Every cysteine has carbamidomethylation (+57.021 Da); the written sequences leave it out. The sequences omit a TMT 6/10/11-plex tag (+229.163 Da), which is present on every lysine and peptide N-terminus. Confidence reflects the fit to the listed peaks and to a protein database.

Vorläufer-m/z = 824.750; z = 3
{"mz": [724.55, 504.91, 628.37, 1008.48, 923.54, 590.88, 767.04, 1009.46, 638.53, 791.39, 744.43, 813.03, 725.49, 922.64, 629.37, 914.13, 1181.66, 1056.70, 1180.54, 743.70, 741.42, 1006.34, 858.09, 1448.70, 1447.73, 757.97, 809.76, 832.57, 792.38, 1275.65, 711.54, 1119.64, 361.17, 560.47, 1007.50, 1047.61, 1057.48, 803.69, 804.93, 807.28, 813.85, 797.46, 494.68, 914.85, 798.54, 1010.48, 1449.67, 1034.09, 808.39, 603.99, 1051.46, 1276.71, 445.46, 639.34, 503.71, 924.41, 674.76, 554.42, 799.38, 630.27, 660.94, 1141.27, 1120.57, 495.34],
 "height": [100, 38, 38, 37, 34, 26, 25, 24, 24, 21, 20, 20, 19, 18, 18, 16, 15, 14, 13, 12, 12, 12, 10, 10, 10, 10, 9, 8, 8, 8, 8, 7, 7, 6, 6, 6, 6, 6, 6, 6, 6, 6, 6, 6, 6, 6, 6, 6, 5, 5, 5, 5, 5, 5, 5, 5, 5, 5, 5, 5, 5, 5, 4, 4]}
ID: DLYANTVLSGGTT[Formyl]MYPGIADR (0.20); alternatively DLYANTVLS[Formyl]GGTTMYPGIADR (0.15); alternatively DLYANTVLSGGT[Formyl]TMYPGIADR (0.05)
Observed mass: 2471.228 Da
Fragment annotation (best match):
- y3, 361.17
- y6, 628.37
- y7, 791.39
- y8, 922.64
- y9, 1051.46
- y19++, 1008.48
- b7, 1006.34
- b8, 1119.64
- b11++, 660.94
- b12++, 711.54
- b18++, 1056.70
- y14-H2O, 1448.70
- b13-H2O++, 767.04
- b14-H2O++, 832.57
- b15-H2O++, 914.13
- b18-H2O++, 1047.61
- y6 13C, 629.37
- y7 13C, 792.38
- b7 13C, 1007.50
- b8 13C, 1120.57

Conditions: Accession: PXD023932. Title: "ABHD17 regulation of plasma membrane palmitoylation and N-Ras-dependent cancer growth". The sample derives from Homo sapiens. Conditions of this sample: strain: OCI-AML3; material: cells. Enzyme used for proteolysis: trypsin. Fragmentation mode: CID. Fragment masses are of low resolution, good to about 0.5 m/z.